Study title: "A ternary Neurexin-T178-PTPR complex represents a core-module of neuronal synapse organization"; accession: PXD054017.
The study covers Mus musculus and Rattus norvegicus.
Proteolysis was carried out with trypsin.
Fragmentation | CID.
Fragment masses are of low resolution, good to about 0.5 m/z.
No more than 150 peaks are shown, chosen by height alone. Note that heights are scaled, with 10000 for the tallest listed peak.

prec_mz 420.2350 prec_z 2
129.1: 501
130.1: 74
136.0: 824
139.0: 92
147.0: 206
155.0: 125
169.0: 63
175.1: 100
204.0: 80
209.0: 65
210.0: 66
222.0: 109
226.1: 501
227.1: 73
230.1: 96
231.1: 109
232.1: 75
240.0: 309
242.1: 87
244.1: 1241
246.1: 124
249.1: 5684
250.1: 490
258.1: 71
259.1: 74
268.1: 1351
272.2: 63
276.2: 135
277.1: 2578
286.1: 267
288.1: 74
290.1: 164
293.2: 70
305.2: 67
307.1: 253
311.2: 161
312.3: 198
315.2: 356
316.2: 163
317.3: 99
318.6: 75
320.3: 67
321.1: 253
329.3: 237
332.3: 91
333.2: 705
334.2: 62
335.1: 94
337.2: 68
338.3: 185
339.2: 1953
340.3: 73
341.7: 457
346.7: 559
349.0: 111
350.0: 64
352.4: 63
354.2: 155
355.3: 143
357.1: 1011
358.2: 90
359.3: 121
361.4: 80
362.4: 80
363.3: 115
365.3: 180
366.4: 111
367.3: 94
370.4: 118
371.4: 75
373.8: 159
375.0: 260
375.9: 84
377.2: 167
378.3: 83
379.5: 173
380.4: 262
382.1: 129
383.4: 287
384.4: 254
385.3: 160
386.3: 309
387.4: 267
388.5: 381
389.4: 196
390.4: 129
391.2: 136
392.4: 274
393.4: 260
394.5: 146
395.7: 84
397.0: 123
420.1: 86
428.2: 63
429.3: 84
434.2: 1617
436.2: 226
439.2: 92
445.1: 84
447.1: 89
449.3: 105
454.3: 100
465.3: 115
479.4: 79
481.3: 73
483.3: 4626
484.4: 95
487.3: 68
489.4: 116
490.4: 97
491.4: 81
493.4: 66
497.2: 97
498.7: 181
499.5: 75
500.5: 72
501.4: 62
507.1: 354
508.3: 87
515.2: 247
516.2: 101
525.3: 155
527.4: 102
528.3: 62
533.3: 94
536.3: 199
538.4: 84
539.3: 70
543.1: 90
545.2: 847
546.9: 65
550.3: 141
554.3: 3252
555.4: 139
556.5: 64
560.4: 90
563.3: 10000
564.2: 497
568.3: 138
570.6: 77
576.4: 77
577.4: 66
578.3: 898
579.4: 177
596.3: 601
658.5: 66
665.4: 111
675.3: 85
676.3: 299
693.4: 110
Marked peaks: 147.0 [y1]; 244.1 [y2]; 315.2 [y3]; 386.3 [y4]; 483.3 [y5]; 554.3 [y6]; 341.7 [y7 2+]; 286.1 [b2]; 357.1 [b3]; 596.3 [b6]; 129.1 [y1-H2O]; 226.1 [y2-H2O]; 268.1 [b2-H2O]; 339.2 [b3-H2O]; 436.2 [b4-H2O]; 578.3 [b6-H2O]; 676.3 [b7-NH3]; 329.3 [a3]; 358.2 [b3 iso1]; 484.4 [y5 iso1]; 555.4 [y6 iso1]; 579.4 [b6-H2O iso1]
Proposed peptide: [Formyl]-EKAPAAPK
Estimated confidence: favoured
Next best: EK[Formyl]APAAPK [outside chance]
The peaks do not settle the modification site.
Precursor neutral mass: 838.455 Da